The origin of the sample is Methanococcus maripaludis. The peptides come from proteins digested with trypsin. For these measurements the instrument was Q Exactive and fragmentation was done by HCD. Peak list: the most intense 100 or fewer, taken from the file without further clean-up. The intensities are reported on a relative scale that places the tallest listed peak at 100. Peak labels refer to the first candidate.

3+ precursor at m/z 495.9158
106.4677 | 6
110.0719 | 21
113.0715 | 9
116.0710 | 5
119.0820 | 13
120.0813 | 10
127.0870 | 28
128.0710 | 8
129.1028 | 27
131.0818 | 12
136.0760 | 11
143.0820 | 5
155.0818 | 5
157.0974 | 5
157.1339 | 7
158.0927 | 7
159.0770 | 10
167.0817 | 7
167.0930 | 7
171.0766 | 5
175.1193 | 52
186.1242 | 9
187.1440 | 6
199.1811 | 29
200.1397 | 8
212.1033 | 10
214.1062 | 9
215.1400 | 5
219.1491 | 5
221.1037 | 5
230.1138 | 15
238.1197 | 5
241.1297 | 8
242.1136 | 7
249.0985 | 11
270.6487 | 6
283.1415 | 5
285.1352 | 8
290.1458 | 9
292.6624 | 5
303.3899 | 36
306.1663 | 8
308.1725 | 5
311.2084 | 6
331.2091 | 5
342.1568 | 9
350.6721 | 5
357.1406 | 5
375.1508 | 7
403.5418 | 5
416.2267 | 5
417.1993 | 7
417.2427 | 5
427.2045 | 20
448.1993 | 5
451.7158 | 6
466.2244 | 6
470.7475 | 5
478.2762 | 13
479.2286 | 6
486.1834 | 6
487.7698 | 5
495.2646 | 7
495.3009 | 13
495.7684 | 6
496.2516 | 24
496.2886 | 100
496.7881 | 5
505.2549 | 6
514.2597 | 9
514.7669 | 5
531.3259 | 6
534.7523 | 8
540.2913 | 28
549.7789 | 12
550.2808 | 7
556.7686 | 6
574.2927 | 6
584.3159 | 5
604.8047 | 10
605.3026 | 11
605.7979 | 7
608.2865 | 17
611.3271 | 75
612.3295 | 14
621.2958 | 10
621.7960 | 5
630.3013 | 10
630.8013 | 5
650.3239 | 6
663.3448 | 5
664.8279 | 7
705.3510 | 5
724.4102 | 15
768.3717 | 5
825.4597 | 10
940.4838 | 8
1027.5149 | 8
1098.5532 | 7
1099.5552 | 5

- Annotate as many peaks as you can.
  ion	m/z
y1 +R	175.1193
y2 +D	290.1458
y3 +H	427.2045
y3²⁺	214.1062
y4 +L	540.2913
y4²⁺	270.6487
y5 +A	611.3271
y5²⁺	306.1663
y6 +I	724.4102
y7 +T	825.4597
y8 +D	940.4838
y8²⁺	470.7475
y9 +S	1027.5149
y9²⁺	514.2597
y10 +A	1098.5532
y10²⁺	549.7789
b2 +AS	159.0770
y1-NH3	158.0927
y9-H2O²⁺	505.2549
y11-H2O²⁺	604.8047
y11-NH3²⁺	605.3026
b3-H2O	242.1136
a2	131.0818
int(ASDT)	375.1508
int(SDTI)	417.1993
Imm-H	110.0719
y10²⁺ iso1	550.2808
y5 iso1	612.3295
y10 iso1	1099.5552

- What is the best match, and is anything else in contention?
  ASTQASDTIALHDR (0.99)

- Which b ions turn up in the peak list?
  b2.

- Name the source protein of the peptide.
  Acetyl-CoA C-acetyltransferase (H0S71_02745, A0A2L1CCD4), residues 238 to 251 (other genes whose proteins hold it: 5).

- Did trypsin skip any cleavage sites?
  Count: 0.